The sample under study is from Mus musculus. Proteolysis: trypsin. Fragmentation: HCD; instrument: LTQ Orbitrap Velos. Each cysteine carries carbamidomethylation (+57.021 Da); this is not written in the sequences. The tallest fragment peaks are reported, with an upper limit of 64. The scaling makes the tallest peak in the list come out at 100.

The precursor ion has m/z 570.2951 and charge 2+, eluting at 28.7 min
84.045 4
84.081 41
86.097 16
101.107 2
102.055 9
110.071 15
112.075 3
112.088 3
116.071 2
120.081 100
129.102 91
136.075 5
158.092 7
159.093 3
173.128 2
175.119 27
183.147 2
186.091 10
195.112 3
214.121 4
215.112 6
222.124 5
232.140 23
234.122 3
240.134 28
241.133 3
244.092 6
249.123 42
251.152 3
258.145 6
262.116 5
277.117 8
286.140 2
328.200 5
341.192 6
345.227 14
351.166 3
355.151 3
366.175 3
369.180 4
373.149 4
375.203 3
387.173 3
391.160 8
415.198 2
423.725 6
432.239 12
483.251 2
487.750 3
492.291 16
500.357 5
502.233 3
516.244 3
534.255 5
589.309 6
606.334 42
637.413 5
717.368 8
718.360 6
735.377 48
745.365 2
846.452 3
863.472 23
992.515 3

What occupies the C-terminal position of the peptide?
Arginine [R].

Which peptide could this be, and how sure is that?
FEKENFIGR [0.99]

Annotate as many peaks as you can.
175.119 = y(1) | 232.140 = y(2) | 345.227 = y(3) | 492.291 = y(4) | 606.334 = y(5) | 735.377 = y(6) | 863.472 = y(7) | 432.239 = y(7)^2 | 992.515 = y(8) | 277.117 = b(2) | 534.255 = b(4) | 158.092 = y(1)-NH3 | 215.112 = y(2)-NH3 | 328.200 = y(3)-NH3 | 589.309 = y(5)-NH3 | 717.368 = y(6)-H2O | 846.452 = y(7)-NH3 | 423.725 = y(7)-NH3^2 | 487.750 = y(8)-H2O^2 | 516.244 = b(4)-H2O | 249.123 = a(2) | 234.122 = int NF-CO | 240.134 = int EK-H2O | 244.092 = int EN | 258.145 = int EK | 262.116 = int NF | 373.149 = int ENF-H2O | 375.203 = int NFI | 391.160 = int ENF | 84.045 = imm. E-H2O | 84.081 = imm. K-NH3 | 86.097 = imm. L/I | 101.107 = imm. K | 102.055 = imm. E | 112.088 = imm. R-NH3 | 120.081 = imm. F

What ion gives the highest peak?
Peak at m/z 120.081, assigned imm. F: the immonium ion of phenylalanine.

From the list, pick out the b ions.
b2 and b4.